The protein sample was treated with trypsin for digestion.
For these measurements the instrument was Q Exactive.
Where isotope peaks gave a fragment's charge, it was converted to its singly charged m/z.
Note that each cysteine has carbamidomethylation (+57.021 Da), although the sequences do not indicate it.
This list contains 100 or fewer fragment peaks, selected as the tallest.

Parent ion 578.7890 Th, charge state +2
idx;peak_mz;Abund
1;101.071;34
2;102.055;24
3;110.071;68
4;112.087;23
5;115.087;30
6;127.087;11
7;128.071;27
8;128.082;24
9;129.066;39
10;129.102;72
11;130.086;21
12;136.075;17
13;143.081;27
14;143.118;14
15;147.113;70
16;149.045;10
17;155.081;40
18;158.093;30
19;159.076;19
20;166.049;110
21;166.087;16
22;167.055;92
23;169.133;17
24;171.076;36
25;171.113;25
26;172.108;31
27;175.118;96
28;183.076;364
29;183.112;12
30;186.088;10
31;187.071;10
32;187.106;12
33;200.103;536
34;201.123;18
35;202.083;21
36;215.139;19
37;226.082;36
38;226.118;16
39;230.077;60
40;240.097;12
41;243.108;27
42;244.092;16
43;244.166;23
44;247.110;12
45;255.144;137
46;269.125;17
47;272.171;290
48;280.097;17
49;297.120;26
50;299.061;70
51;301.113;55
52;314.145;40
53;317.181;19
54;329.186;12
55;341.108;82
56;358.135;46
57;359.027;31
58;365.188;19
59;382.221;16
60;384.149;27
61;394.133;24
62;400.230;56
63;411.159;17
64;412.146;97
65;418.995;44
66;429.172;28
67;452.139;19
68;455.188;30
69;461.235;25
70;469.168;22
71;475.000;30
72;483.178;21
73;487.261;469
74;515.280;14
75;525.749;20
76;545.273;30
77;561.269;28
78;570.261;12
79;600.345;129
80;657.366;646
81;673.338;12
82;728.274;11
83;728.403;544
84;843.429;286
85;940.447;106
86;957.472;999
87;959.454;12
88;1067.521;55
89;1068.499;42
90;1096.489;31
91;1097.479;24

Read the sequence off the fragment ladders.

The precursor at m/z 578.7890, charge 2+, has a neutral mass of 1155.563 Da.

Take water plus a proton (19.018) as the start and read the y series from the C-terminus:
y1 175.118: +156.100 = R
y2 272.171: +97.053 = P
y3 400.230: +128.059 = Q
y4 487.261: +87.031 = S
y5 600.345: +113.084 = L/I
y6 657.366: +57.021 = G
y7 728.403: +71.037 = A
y8 843.429: +115.026 = D
y9 957.472: +114.043 = N
What is left from the last y ion to MH+: 199.10 = a gap that could be A + Q

b series, N-terminal residue first, counted from a proton (1.007):
b2 200.103: +199.096 = a gap that could be A + Q
b3 314.145: +114.042 = N
b4 429.172: +115.027 = D

These singly charged ions give only part of the sequence: (199.096 Da)NDAGLSQPR. Each L may be isoleucine.

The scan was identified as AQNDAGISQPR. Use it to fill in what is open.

The gap of 199.096 is AQ, calculated 199.096.
The peptide's calculated mass is 1155.563 Da.

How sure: almost certain, 99%
Fragment assignments:
* 101.071 = immonium Q
* 112.087 = immonium R-NH3
* 129.066 = AG internal
* 143.118 = GI-CO internal
* 158.093 = y1-NH3
* 159.076 = DA-CO internal
* 171.113 = GI internal
* 172.108 = a2
* 175.118 = y1
* 183.076 = b2-NH3
* 183.112 = IS-H2O internal
* 187.071 = DA internal
* 200.103 = b2
* 201.123 = IS internal
* 202.083 = ND-CO internal
* 226.118 = QP internal
* 230.077 = ND internal
* 243.108 = QN internal
* 244.092 = DAG internal
* 255.144 = y2-NH3
* 272.171 = y2
* 297.120 = b3-NH3
* 301.113 = NDA internal
* 314.145 = b3
* 329.186 = y6²⁺
* 358.135 = QND internal
* 382.221 = y3-H2O
* 400.230 = y3
* 411.159 = b4-H2O
* 412.146 = b4-NH3
* 429.172 = b4
* 483.178 = b5-NH3
* 487.261 = y4
* 600.345 = y5
* 657.366 = y6
* 728.403 = y7
* 843.429 = y8
* 940.447 = y9-NH3
* 957.472 = y9
* 1067.521 = y10-H2O
* 1068.499 = y10-NH3